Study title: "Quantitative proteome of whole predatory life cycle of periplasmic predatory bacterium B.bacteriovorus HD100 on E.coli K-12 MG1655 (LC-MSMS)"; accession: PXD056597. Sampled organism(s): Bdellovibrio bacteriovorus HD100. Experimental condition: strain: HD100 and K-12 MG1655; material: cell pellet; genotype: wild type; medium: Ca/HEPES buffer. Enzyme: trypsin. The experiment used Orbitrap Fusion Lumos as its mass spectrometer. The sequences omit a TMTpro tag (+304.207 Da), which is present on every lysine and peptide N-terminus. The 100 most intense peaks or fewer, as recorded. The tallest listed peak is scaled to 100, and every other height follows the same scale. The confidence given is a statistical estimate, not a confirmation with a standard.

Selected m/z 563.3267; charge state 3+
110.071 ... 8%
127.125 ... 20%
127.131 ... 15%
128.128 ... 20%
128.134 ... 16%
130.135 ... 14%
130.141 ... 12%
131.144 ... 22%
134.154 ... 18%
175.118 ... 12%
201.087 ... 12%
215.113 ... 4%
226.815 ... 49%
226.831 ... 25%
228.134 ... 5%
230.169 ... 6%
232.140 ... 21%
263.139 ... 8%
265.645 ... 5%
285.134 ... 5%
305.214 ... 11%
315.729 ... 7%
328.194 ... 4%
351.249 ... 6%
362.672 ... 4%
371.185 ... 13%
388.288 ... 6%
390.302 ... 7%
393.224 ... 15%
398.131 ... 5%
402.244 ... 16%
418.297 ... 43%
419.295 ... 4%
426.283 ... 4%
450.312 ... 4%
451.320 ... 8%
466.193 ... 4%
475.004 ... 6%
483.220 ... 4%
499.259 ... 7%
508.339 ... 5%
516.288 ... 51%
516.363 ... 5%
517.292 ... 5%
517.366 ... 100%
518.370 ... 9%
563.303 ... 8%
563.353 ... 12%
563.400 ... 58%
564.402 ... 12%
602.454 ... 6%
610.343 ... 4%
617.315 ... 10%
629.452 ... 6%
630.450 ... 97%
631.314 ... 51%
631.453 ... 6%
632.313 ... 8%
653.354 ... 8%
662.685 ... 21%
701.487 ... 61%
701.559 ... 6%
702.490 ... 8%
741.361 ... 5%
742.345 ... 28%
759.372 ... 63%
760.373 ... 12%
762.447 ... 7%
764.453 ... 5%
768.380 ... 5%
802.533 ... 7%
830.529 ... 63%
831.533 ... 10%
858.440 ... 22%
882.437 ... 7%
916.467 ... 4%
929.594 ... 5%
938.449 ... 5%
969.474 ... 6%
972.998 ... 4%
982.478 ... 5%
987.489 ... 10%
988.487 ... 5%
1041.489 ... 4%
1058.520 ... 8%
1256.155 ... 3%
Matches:
* IVLAEVQDNGIGR (secure)
Mods: only the fixed ones
Calculated monoisotopic mass: 1686.9589 Da
Share of listed intensity explained: 71%
Backbone bonds with an ion: 11 of 12
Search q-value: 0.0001
Protein: Alkyl hydroperoxide reductase C (ahpC, Q6MK92)
Species: Bdellovibrio bacteriovorus
Precursor neutral mass: 1686.958 Da
Residues the ladder does not order: G10-I11
Ions assigned: tag reporter at 127.13; tag reporter at 127.13; tag reporter at 128.13; tag reporter at 128.13; tag reporter at 130.14; tag reporter at 130.14; tag reporter at 131.14; tag reporter at 134.15; y1 at 175.12; int AE at 201.09; y2-NH3 at 215.11; int VQ at 228.13; y2 at 232.14; cleaved tag at 305.21; y3-NH3 at 328.19; y7-H2O^2 at 371.19; a1 at 390.30; y4 at 402.24; b1 at 418.30; y5-NH3 at 499.26; y5 at 516.29; y5 M+1 at 517.29; b2 at 517.37; b2 M+1 at 518.37; a3 at 602.45; b3 at 630.45; y6 at 631.31; b3 M+1 at 631.45; y6 M+1 at 632.31; b4 at 701.49; b4 M+1 at 702.49; y7-H2O at 741.36; y7-NH3 at 742.35; y7 at 759.37; y7 M+1 at 760.37; a5 at 802.53; b5 at 830.53; b5 M+1 at 831.53; y8 at 858.44; b6 at 929.59; y9-H2O at 969.47; y9 at 987.49; y9 M+1 at 988.49; y10-NH3 at 1041.49; y10 at 1058.52